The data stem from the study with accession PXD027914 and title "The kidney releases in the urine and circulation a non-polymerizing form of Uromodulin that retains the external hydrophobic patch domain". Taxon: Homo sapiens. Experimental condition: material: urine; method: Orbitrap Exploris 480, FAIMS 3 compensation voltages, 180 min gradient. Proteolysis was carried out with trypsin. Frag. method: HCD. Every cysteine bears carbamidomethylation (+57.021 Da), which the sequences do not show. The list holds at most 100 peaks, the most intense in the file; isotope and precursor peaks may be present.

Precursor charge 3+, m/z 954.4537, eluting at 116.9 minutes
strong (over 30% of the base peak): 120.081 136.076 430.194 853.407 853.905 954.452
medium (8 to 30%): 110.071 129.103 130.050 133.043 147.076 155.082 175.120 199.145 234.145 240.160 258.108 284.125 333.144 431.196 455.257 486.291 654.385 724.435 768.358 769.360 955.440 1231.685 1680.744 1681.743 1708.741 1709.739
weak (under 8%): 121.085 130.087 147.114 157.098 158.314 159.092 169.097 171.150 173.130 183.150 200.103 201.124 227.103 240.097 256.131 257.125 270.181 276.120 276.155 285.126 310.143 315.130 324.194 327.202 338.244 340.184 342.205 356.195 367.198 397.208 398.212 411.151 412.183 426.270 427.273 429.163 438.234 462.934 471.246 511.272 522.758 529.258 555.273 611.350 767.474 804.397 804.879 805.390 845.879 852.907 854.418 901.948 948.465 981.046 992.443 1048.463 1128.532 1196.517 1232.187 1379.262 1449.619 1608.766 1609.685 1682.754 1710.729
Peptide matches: {"VVAQGVGIPEDSIFTMADRGECVPGEQ": "90%"}
Chemical formula: C121H193N33O43S2
Theoretical neutral mass: 2860.3371 Da
Precursor error: +0.7 ppm
Bond coverage: 11 of 26
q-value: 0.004
Species: Homo sapiens
Residues whose order the peaks leave open: Q4-G5, V6-G7, P9-F14, T15-C22
Ion assignments: 120.08 [imm. F] | 121.09 [imm. F isotope] | 130.05 [y1-NH3] | 133.04 [imm. C(cam)] | 147.08 [y1] | 171.15 [a2] | 199.15 [b2] | 257.13 [AQG internal] | 258.11 [y2-H2O] | 270.18 [b3] | 276.12 [y2] | 284.13 [PGE internal] | 285.13 [PGE internal isotope] | 315.13 [y3-H2O] | 327.20 [GVGI internal] | 333.14 [y3] | 340.18 [IPE internal] | 356.20 [VAQG internal] | 397.21 [GIPE internal] | 412.18 [y4-H2O] | 429.16 [PEDS internal] | 430.19 [y4] | 431.20 [y4 isotope] | 438.23 [b5-NH3] | 455.26 [b5] | 529.26 [y5] | 611.35 [b7] | 724.44 [b8] | 948.47 [parent-H2O+++] | 954.45 [parent+++] | 1449.62 [y13]